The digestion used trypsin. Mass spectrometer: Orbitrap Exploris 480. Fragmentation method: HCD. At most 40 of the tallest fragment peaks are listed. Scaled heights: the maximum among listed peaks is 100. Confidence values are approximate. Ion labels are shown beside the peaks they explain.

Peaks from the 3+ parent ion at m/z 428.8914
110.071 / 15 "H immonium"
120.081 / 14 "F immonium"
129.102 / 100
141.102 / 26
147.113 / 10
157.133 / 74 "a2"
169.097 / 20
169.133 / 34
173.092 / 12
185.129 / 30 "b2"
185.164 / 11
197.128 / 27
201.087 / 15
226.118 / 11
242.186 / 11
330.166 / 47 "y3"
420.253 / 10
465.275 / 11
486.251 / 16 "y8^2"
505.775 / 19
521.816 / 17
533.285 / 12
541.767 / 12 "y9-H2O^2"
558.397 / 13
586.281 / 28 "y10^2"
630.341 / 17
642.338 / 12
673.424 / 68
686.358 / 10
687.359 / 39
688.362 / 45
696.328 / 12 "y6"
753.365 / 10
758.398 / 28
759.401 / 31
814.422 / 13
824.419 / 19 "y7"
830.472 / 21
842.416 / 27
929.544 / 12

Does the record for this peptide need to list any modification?
No.

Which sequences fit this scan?
LAEFKQTHPVD, secure

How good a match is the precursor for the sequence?
With a calculated m/z of 428.8909, the error comes to +1.1 ppm.

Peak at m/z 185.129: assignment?
You are looking at b2 at m/z 185.129, which corresponds to the first 2 residues (LA), charge 1+.

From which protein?
Lipoprotein (Amuc_1486, B2UL35), residues 143 to 153.

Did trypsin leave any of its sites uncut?
1 altogether: after K5.